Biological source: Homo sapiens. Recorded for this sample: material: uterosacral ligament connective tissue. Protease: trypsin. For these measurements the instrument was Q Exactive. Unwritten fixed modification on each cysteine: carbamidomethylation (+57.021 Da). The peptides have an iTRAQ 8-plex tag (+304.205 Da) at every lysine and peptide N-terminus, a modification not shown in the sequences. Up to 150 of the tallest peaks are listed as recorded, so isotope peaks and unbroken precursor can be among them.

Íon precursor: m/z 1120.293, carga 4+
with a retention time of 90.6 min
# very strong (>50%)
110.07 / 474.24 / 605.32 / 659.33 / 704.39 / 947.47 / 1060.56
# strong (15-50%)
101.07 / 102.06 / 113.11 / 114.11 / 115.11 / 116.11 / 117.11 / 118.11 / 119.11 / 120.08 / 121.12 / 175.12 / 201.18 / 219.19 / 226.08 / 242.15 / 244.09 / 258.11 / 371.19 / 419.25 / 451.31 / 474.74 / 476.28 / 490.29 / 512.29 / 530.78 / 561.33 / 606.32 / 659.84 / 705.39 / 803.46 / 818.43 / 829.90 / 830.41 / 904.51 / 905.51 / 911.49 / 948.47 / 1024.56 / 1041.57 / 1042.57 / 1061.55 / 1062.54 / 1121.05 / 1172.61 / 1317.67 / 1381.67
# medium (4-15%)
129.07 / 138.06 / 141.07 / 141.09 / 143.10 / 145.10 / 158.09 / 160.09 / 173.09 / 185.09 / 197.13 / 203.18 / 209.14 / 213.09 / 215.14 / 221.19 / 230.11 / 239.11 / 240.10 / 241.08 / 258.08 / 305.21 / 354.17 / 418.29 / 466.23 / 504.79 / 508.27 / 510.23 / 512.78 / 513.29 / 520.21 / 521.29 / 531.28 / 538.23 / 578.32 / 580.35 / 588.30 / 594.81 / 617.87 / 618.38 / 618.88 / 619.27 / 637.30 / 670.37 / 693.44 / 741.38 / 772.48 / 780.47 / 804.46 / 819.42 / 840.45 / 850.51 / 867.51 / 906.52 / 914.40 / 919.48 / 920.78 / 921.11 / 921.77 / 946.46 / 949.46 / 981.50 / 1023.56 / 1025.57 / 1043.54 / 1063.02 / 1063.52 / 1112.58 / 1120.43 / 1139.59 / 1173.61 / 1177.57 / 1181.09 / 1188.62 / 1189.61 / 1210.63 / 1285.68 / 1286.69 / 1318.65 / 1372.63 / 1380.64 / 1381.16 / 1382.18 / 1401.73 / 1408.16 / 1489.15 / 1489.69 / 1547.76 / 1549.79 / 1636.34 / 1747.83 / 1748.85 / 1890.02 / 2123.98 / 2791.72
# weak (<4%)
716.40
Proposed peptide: NADVNELQEIASEPDSTHVYN[Deamidated]VAEFDLMHTVVESLTR, probability 0.40
Neutral mass: 4477.143 Da
Assignments:
ion	m/z
b6	947.47
b4	704.39
b7	1060.56
b3	605.32
H immonium	110.07
y9	1041.57
y8	904.51
b6 M+1	948.47
reporter ion	115.11
int(QE)	258.11
b5	818.43
y14-H2O++	829.90
y7	803.46
int(NE)	244.09
reporter ion	114.11
y4	476.28
reporter ion	116.11
y9-H2O++	512.29
b9	1317.67
b1	419.25
y14-H2O++ M+1	830.41
reporter ion	119.11
b4 M+1	705.39
y9 M+1	1042.57
reporter ion	121.12
y8 M+1	905.51
y1	175.12
b2	490.29
int(LQ)	242.15
reporter ion	117.11
Q immonium	101.07
y24++ M+1	1381.67
y10	1172.61
reporter ion	113.11
int(NE-H2O)	226.08
reporter ion	118.11
b3 M+1	606.32
E immonium	102.06
int(ELQ)	371.19
y11	1285.68
y7 M+1	804.46
y9-H2O++ M+1	512.78
y9-H2O	1023.56
y11 M+1	1286.69
y24++	1381.16
int(PDSTH)	538.23
int(TH)	239.11
y20++	1181.09
int(QE-H2O)	240.10
int(PD)	213.09
y10 M+1	1173.61
int(PDSTHV)	637.30
y18++	1063.02
y9++	521.29
int(QE-CO)	230.11
y24++ M+2	1382.18
int(PD-CO)	185.09
b7-NH3	1043.54
b19++	1177.57
y8 M+2	906.52
y13	1547.76
int(LT)	215.14
b8	1188.62
y1-NH3	158.09
y18++ M+1	1063.52
y9-H2O++ M+2	513.29
y17++	981.50
y24-NH3++	1372.63
b3-NH3	588.30
a6	919.48
int(LT-H2O)	197.13